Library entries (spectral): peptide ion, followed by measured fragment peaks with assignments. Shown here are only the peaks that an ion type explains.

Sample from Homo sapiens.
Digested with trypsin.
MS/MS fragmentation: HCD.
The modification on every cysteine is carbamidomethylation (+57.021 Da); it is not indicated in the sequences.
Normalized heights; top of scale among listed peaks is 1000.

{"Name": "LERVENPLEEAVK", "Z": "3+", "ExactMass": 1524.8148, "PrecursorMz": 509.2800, "mzs": [129.10, 130.09, 147.11, 183.15, 211.14, 215.14, 243.13, 246.18, 259.09, 312.12, 317.22, 330.13, 399.23, 446.26, 499.26, 514.26, 540.27, 557.29, 575.30, 599.35, 627.35, 688.39, 713.40, 724.36, 741.39, 785.44], "intensities": [195, 147, 287, 187, 103, 116, 79, 163, 66, 77, 132, 157, 51, 139, 56, 56, 88, 133, 634, 57, 292, 272, 63, 184, 1000, 280], "assignment": ["y_1-H2O", "y_1-NH3", "y_1", "internal-PL-CO", "internal-PL", "a_2", "b_2", "y_2", "internal-EE", "internal-EEA-H2O", "y_3", "internal-EEA", "b_3", "y_4", "internal-RVEN", "internal-ERVE", "internal-PLEEA", "y_5-H2O", "y_5", "a_5", "b_5", "y_6", "a_6", "b_6-NH3", "b_6", "y_7"]}
Assignment confidence: very strong, 99%

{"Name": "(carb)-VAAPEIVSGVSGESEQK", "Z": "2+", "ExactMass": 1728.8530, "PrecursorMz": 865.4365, "mzs": [115.09, 129.10, 130.09, 143.08, 147.11, 199.11, 214.12, 227.10, 257.16, 258.14, 275.17, 285.16, 298.14, 340.19, 369.18, 386.21, 404.21, 439.26, 491.25, 511.25, 526.29, 620.29, 624.34, 677.31, 746.33, 764.34, 863.41, 920.43, 989.46, 1007.47, 1106.53, 1219.62, 1427.69, 1445.71], "intensities": [105, 63, 16, 253, 52, 96, 1000, 368, 62, 24, 65, 308, 51, 390, 51, 18, 19, 191, 113, 116, 77, 16, 76, 123, 18, 303, 88, 269, 39, 508, 338, 145, 17, 529], "assignment": ["a_1", "y_1-H2O", "y_1-NH3", "b_1", "y_1", "internal-PE-CO", "b_2", "internal-PE", "a_3", "y_2-NH3", "y_2", "b_3", "internal-APE", "internal-PEI", "internal-AAPE", "y_3-H2O", "y_3", "internal-PEIV", "y_4", "b_5", "internal-PEIVS", "y_5", "b_6", "y_6", "y_7-H2O", "y_7", "y_8", "y_9", "y_10-H2O", "y_10", "y_11", "y_12", "y_14-H2O", "y_14"]}
Assignment confidence: very strong, 99%

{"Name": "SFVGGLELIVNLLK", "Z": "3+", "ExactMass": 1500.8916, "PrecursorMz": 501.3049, "mzs": [120.08, 129.10, 130.09, 147.11, 207.11, 214.12, 228.13, 235.11, 260.20, 327.20, 357.18, 373.28, 430.21, 440.28, 487.32, 533.31, 543.29, 561.30, 586.39, 672.33, 690.34, 699.47, 812.56, 941.59], "intensities": [307, 162, 92, 205, 1000, 368, 180, 302, 285, 407, 127, 106, 166, 156, 272, 85, 146, 89, 962, 133, 177, 497, 272, 131], "assignment": ["F immonium", "y_1-H2O", "y_1-NH3", "y_1", "a_2", "internal-VGG", "internal-GGL", "b_2", "y_2", "internal-IVN", "internal-GGLE", "y_3", "b_5-H2O", "internal-LIVN", "y_4", "a_6", "b_6-H2O", "b_6", "y_5", "b_7-H2O", "b_7", "y_6", "y_7", "y_8"]}
Assignment confidence: very strong, 99%